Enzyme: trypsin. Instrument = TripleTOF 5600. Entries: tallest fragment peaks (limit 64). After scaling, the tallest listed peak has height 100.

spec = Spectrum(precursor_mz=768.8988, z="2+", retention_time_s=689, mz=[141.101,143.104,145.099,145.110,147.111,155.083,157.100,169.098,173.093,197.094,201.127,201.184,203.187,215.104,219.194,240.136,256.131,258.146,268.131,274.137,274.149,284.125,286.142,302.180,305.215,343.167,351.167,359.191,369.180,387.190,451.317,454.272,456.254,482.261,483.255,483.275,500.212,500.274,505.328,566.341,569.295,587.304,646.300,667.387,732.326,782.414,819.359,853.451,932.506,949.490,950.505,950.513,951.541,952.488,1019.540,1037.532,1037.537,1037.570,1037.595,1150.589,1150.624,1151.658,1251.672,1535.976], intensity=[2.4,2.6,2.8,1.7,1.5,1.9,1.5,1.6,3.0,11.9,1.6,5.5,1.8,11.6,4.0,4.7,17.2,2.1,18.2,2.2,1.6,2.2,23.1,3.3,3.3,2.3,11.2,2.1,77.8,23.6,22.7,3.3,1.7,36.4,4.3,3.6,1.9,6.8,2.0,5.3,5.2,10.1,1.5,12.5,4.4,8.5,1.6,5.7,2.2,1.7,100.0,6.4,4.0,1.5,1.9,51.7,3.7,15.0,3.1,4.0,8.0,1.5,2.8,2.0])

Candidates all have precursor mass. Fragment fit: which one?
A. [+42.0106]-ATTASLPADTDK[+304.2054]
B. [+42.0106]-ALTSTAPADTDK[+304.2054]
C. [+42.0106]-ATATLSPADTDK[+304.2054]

(C)

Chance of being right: 99%
Interpreted peaks: {"141.10": "PA-28 internal", "155.08": "TA-18 internal", "169.10": "PA internal", "173.09": "TA internal", "197.09": "b2-18", "215.10": "b2", "256.13": "SPA internal", "258.15": "a3", "268.13": "b3-18", "274.14": "TAT internal", "284.13": "PAD internal", "286.14": "b3", "359.19": "a4", "369.18": "b4-18", "387.19": "b4", "451.32": "y1", "482.26": "b5-18", "500.27": "b5", "566.34": "y2", "569.30": "b6-18", "587.30": "b6", "667.39": "y3", "782.41": "y4", "853.45": "y5", "932.51": "y6-18", "950.51": "y6", "1019.54": "y7-18", "1037.54": "y7", "1150.62": "y8", "1251.67": "y9"}